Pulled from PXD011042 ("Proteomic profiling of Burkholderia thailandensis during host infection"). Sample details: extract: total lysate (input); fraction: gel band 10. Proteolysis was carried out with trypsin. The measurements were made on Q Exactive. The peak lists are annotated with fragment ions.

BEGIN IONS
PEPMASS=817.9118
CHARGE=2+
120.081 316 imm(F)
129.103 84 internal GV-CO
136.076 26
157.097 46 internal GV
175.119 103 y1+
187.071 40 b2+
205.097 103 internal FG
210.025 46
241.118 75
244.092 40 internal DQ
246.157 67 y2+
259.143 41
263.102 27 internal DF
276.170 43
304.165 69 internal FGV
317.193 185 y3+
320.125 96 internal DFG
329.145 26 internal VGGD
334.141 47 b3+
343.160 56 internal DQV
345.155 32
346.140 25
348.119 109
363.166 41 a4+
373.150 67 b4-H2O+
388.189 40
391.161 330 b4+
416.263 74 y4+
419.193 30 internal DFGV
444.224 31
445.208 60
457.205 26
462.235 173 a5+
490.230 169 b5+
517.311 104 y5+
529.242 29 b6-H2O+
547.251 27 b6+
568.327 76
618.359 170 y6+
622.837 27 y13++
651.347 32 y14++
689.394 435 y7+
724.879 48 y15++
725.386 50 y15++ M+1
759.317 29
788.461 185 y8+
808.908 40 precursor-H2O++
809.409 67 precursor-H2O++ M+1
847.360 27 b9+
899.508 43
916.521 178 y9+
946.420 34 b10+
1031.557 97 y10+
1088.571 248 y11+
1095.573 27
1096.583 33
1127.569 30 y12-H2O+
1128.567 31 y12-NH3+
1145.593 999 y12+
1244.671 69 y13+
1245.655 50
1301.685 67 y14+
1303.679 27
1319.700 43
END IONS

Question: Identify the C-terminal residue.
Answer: Arginine, symbol R.

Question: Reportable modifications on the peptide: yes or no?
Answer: No, nothing to report.

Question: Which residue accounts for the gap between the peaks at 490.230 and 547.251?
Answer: The residue mass of glycine (G) is 57.021, which matches the gap of 57.021.

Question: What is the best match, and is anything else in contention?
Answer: ADFGVGGDQVATTVAAR
Chance of being right: 0.99